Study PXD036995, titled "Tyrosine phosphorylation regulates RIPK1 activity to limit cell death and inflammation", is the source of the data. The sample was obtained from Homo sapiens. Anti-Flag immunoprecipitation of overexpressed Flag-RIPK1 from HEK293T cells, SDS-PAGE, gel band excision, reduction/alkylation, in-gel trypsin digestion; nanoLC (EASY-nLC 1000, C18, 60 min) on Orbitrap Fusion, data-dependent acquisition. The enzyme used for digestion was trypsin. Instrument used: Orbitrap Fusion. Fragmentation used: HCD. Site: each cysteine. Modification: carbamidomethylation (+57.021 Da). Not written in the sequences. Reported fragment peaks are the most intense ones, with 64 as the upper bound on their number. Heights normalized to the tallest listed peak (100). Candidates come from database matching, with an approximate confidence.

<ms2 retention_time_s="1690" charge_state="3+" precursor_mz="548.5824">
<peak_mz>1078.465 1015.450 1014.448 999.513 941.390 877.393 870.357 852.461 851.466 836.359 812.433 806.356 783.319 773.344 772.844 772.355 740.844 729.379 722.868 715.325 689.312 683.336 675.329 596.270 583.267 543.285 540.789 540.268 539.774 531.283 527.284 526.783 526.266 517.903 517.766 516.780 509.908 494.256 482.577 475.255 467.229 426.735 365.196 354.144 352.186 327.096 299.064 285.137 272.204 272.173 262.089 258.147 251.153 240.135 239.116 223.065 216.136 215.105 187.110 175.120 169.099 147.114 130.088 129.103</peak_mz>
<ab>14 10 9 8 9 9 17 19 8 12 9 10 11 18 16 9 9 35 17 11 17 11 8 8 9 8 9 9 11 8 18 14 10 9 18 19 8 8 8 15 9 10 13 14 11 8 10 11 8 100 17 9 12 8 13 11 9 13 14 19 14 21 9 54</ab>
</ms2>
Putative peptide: VDTHIHASSCM[+15.9949]NQK
Assignment confidence: 0.99
Close rivals: nothing close
Error: +3.8 ppm; Matched intensity: 31%; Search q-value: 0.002; Source protein: AMP deaminase 2 (AMPD2, Q01433); Measured neutral mass: 1642.725 Da; Residues whose order the peaks leave open: T3-H4, S9-Q13
Explained peaks: 129.103: y1-H2O, 130.088: y1-NH3, 147.114: y1, 187.110: a2, 215.105: b2, 258.147: y2-NH3, 352.186: b6^2, 596.270: y10^2, 715.325: y12^2, 740.844: y13-CH4SO^2, 772.844: y13^2, 773.344: y13^2 13C, 783.319: y6, 806.356: y7-CH4SO, 870.357: y7, 877.393: y8-CH4SO, 941.390: y8, 1014.448: y9-CH4SO, 1015.450: y9-CH4SO 13C, 1078.465: y9